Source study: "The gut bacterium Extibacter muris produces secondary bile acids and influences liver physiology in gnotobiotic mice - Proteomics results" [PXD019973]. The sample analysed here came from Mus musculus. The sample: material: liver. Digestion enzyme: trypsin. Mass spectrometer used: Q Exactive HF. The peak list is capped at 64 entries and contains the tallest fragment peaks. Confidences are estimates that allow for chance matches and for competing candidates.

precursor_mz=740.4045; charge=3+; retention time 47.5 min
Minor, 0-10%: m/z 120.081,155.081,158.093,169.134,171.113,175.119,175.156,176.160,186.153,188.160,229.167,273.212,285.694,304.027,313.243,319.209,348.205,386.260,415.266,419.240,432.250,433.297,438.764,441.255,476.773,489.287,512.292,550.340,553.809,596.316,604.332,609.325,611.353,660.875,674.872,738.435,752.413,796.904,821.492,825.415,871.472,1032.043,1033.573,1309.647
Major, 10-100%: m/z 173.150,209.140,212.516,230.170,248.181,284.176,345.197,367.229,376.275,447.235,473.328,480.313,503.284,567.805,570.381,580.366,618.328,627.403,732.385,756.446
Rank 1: (+229.16)-DSK(+229.16)SEETLDEGPPK(+229.16) - confident
Chemical formula: C87[13C]12H162N19[15N]3O34 | Theoretical neutral mass: 2218.1937 Da | Share of listed intensity explained: 54% | Bond coverage: 11 of 13 | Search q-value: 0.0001 | Protein match: Peptidyl-prolyl cis-trans isomerase FKBP3 (Fkbp3, Q62446) | Species: Mus musculus
Fragment matches: 376.275 is y1 | 473.328 is y2 | 570.381 is y3 | 285.694 is y3²⁺ | 627.403 is y4 | 756.446 is y5 | 871.472 is y6 | 345.197 is b1 | 438.764 is b4²⁺ | 503.284 is b5²⁺ | 567.805 is b6²⁺ | 618.328 is b7²⁺ | 674.872 is b8²⁺ | 732.385 is b9²⁺ | 796.904 is b10²⁺ | 825.415 is b11²⁺ | 738.435 is y5-H2O | 609.325 is b7-H2O²⁺ | 230.170 is cleaved tag